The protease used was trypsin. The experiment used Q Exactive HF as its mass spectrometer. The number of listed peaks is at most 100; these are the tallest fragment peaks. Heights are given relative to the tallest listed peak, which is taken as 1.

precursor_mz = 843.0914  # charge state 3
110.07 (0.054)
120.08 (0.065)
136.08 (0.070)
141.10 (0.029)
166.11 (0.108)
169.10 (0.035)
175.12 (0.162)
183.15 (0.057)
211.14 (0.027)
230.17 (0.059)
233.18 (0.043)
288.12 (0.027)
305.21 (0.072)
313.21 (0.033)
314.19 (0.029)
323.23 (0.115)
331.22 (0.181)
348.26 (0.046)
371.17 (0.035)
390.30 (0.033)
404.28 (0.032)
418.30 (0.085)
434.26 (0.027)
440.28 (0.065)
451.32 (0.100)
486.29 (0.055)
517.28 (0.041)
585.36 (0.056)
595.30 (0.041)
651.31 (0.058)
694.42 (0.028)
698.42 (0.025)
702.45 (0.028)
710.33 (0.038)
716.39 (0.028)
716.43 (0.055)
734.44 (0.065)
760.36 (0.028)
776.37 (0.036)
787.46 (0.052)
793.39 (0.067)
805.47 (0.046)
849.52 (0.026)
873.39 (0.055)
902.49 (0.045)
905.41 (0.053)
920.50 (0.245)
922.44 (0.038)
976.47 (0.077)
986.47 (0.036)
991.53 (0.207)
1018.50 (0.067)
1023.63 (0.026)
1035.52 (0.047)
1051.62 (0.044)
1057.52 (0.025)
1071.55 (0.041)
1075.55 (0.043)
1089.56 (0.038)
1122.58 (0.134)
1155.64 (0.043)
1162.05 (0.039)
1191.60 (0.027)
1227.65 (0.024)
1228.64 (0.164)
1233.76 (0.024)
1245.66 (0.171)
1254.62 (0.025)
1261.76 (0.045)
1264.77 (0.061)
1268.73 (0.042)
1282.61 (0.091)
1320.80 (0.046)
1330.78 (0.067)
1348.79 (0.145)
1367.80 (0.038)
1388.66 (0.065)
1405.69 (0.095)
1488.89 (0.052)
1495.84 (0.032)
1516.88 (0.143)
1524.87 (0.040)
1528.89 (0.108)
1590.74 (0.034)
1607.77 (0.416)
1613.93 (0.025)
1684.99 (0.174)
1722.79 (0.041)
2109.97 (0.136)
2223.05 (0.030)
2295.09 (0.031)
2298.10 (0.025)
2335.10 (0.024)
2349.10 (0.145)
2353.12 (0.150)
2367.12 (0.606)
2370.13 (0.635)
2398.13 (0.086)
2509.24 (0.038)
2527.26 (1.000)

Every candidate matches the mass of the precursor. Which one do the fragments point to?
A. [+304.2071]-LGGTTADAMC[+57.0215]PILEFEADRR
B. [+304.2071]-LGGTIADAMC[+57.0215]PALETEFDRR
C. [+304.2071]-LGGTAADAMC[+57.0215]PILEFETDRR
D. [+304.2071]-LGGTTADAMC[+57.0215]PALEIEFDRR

Answer: A
Matched b and y ion counts: 19 for A, 6 for B, 6 for C and 16 for D.

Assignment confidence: 0.99
Fragment ions:
Imm-F 120.08
y2^2+ 166.11
y1 175.12
TAD internal 288.12
tag ion 305.21
y2-18 313.21
y2-17 314.19
y2 331.22
C[+57.0215]PI internal 371.17
a1 390.30
b1 418.30
y4 517.28
b5-18 716.43
b5 734.44
y6-17 776.37
b6-18 787.46
y6 793.39
b6 805.47
b7-18 902.49
y7-17 905.41
b7 920.50
y7 922.44
b8 991.53
y8-17 1018.50
y8 1035.52
b9 1122.58
y10-18 1227.65
y10-17 1228.64
y10 1245.66
a10 1254.62
b10 1282.61
y11-17 1388.66
y11 1405.69
y13-17 1590.74
y13 1607.77
y14 1722.79
y19 2109.97
precursor 2527.26